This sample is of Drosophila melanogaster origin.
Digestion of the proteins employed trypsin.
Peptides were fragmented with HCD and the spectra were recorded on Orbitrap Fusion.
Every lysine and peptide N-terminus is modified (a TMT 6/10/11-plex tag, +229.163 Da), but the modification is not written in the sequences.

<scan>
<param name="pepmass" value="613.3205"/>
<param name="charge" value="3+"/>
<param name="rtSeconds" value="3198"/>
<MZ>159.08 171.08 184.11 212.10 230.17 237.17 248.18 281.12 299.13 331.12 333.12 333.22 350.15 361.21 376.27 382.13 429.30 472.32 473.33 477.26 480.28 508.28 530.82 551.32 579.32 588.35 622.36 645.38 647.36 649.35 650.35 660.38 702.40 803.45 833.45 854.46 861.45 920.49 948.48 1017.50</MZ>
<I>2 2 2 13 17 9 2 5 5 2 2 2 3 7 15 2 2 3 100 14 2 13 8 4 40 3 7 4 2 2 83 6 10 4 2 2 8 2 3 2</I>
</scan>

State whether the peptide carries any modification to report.
None to report.

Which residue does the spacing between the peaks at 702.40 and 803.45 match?
Delta = 101.05; match: threonine (T) (residue mass 101.05).

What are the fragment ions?
376.27 is y1; 473.33 is y2; 237.17 is y2²⁺; 588.35 is y3; 645.38 is y4; 702.40 is y5; 803.45 is y6; 361.21 is b1; 508.28 is b2; 579.32 is b3; 650.35 is b4; 861.45 is b6; 948.48 is b7; 1017.50 is b8-H2O; 333.22 is a1; 480.28 is a2; 551.32 is a3; 622.36 is a4; 833.45 is a6; 920.49 is a7; 159.08 is internal-TG; 184.11 is internal-PN-CO; 212.10 is internal-PN; 281.12 is internal-PNS-H2O; 299.13 is internal-PNS; 331.12 is internal-TGGD; 230.17 is cleaved tag

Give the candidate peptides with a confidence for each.
MFAAPNSSTGGDPK, probability 99%

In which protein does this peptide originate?
2-oxoglutarate dehydrogenase, mitochondrial (Ogdh1, A8JNU6), residues 1013 to 1026.

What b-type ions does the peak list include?
b1, b2, b3, b4, b6 and b7.

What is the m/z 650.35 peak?
Peak m/z 650.35 -> b4: the first 4 residues (MFAA), charge 1+.

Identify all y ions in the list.
y1, y2, y3, y4, y5 and y6.